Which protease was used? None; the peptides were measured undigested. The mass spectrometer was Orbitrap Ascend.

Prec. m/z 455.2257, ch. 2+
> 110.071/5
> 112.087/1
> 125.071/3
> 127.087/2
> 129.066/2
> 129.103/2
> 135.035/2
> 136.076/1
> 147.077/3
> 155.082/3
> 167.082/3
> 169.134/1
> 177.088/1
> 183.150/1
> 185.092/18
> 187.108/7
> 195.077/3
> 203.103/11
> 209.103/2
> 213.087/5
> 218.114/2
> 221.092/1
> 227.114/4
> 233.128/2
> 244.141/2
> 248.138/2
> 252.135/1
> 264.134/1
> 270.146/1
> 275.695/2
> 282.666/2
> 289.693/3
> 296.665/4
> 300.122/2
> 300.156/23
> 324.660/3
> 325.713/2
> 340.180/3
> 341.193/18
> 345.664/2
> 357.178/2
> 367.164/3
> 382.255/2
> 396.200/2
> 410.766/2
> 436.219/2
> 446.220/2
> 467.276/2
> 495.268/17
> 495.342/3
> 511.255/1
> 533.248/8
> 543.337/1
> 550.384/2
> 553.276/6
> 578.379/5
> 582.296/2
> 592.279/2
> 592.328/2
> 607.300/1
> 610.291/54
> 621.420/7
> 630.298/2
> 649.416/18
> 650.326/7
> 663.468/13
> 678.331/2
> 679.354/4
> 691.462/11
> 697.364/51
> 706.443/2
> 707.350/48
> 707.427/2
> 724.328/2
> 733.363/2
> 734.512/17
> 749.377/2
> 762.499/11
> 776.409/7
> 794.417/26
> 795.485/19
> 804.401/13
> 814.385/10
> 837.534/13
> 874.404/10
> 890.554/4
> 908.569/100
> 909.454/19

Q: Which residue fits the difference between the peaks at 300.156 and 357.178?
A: The observed gap, 57.022, agrees with the residue mass of glycine (G), 57.021.

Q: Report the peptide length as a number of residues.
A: It contains 9 residues.

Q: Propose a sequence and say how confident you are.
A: DPSRPGPPS [0.99]

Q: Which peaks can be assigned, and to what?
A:
y2 +PS: 203.103
y3 +P: 300.156
y4 +G: 357.178
y7 +SRP: 697.364
y8 +P: 794.417
b2 +DP: 213.087
b3 +S: 300.122
b5 +RP: 553.276
b6 +G: 610.291
b7 +P: 707.350
b8 +P: 804.401
y5-H2O: 436.219
y6-H2O^2: 296.665
y7-H2O: 679.354
y7-H2O^2: 340.180
y8-H2O: 776.409
b2-H2O: 195.077
b6-H2O: 592.279
b7-NH3^2: 345.664
a2: 185.092
a6: 582.296
p-H2O^2: 446.220
int(PG-CO): 127.087
int(PG): 155.082
int(SR): 244.141
int(PGP): 252.135
int(PSR): 341.193
int(PSRPG): 495.268
Imm-R-NH3: 112.087
Apparently also in the isolation window: LPRKPVAGA (2+, m/z 454.79): y2 147.077, y3 218.114, b4 495.342, b6 691.462, b7 762.499, y8 795.485